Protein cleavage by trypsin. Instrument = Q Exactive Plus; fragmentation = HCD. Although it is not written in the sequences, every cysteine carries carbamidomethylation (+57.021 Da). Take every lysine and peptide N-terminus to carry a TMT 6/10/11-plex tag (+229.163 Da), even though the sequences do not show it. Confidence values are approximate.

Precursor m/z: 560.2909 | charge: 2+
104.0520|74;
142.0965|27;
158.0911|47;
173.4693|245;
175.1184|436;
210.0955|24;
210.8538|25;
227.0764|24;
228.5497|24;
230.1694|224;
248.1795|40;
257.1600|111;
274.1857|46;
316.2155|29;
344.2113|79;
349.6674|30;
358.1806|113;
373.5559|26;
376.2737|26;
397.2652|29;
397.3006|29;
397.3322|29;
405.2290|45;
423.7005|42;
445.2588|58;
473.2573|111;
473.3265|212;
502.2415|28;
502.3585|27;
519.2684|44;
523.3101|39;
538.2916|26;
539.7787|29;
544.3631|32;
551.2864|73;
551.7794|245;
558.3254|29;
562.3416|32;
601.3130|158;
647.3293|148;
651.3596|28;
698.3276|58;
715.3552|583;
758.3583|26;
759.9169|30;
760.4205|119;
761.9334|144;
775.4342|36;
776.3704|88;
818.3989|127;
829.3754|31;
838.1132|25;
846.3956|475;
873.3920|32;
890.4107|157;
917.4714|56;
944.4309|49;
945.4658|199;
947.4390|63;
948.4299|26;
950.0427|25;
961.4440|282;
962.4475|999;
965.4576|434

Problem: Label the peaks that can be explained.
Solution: 104.0520 = immonium M, 158.0911 = y1-NH3, 175.1184 = y1, 230.1694 = intact tag, 257.1600 = y2-NH3, 274.1857 = y2, 316.2155 = a1, 344.2113 = b1, 405.2290 = y3, 445.2588 = a2, 473.2573 = b2, 502.2415 = y4-NH3, 519.2684 = y4, 551.2864 = prec-H2O²⁺, 551.7794 = prec-NH3²⁺, 601.3130 = b3, 647.3293 = y5, 698.3276 = b4-NH3, 715.3552 = b4, 758.3583 = y6-H2O, 776.3704 = y6, 818.3989 = a5, 829.3754 = b5-NH3, 846.3956 = b5, 917.4714 = a6, 945.4658 = b6

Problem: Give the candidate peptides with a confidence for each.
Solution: NEQNMVR
Match confidence: high, 99%

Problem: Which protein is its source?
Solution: Iron-sulfur cluster assembly factor IBA57 homolog, mitochondrial (CTHT_0070650, G0SHN3, Chaetomium thermophilum), residues 458 to 464.

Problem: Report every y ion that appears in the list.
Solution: y1, y2, y3, y4, y5 and y6.